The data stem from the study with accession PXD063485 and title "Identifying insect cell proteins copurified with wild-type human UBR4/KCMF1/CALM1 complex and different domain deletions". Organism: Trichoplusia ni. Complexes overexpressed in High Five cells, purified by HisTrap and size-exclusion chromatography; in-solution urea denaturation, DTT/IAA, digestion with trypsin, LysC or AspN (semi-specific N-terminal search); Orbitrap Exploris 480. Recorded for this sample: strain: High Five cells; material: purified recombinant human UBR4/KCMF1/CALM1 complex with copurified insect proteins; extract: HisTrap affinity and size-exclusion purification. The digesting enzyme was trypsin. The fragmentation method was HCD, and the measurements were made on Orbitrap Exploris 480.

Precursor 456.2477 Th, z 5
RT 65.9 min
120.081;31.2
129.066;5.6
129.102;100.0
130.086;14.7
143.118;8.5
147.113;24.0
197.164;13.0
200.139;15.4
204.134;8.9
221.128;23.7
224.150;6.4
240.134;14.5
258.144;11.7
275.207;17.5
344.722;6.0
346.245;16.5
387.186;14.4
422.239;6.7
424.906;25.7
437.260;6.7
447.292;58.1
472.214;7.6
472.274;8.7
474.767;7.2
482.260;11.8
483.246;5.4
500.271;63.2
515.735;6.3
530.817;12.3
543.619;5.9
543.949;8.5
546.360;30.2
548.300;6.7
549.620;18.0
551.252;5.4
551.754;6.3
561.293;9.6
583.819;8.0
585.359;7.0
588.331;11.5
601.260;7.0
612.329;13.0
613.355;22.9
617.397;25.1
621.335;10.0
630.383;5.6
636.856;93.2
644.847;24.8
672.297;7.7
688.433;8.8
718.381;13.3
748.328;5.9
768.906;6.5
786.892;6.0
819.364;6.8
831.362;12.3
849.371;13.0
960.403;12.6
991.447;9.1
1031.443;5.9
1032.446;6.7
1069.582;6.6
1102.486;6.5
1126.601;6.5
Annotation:
120.081 imm(F)
129.102 y_1-H2O
130.086 y_1-NH3
147.113 y_1
200.139 int AK
224.150 y_4++
240.134 b_2-H2O
258.144 b_2
275.207 y_2
344.722 y_7++
346.245 y_3
387.186 b_3
447.292 y_4
472.214 int ARED
472.274 a_4
482.260 b_4-H2O
483.246 b_4-NH3
500.271 b_4
546.360 y_5
585.359 a_5
613.355 b_5
617.397 y_6
644.847 y_12++
688.433 y_7
718.381 y_13++
768.906 y_14++
ID: KEELLQTFAREDEAAVTAKK
Conf.: confident
Chemical formula: C99H165N27O34; Monoisotopic mass: 2276.2012 Da; Share of listed intensity explained: 56%; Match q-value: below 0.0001; Protein's organism: Trichoplusia ni; Order not fixed by the main ion series: K1-E2, A9-E13